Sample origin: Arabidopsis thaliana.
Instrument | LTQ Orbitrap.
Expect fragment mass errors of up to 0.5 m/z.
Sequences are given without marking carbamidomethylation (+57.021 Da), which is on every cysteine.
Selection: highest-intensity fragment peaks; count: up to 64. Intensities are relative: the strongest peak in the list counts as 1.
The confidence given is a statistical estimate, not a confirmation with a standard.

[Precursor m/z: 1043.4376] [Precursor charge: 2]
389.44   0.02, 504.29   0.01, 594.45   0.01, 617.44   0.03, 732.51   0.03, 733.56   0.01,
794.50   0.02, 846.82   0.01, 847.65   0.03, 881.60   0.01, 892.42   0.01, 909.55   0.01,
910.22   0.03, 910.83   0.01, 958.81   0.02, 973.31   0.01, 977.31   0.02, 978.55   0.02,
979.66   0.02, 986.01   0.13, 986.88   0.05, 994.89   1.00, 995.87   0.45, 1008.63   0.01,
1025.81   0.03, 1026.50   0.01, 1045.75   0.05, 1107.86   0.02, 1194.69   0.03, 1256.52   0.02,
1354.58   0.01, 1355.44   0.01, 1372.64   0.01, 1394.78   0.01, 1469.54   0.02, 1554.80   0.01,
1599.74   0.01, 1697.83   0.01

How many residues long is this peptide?
Residue count: 18.

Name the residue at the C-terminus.
Arginine (R).

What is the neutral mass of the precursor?
2084.861 Da, obtained as 2 × (m/z − 1.00728).

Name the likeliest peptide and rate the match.
AVGS[Phospho]HCSLSEMDDLDLTR
Probability correct: 98%

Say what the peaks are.
b6-H3PO4 594.45; y5 617.44; y6 732.51; y6 13C 733.56; b8-H3PO4 794.50; y7 847.65; b9-H3PO4 881.60; y8 978.55; precursor-H3PO4++ 994.89; y10 1194.69; b12-H3PO4 1256.52; b12 1354.58; b15-H3PO4 1599.74

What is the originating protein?
Alkaline/neutral invertase CINV1 (CINV1, Q9LQF2), residues 8 to 25.

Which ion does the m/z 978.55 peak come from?
That's y8 at m/z 978.55, in other words the last 8 residues (MDDLDLTR), charge 1+.

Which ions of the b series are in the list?
b12.

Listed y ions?
y5, y6, y7, y8 and y10.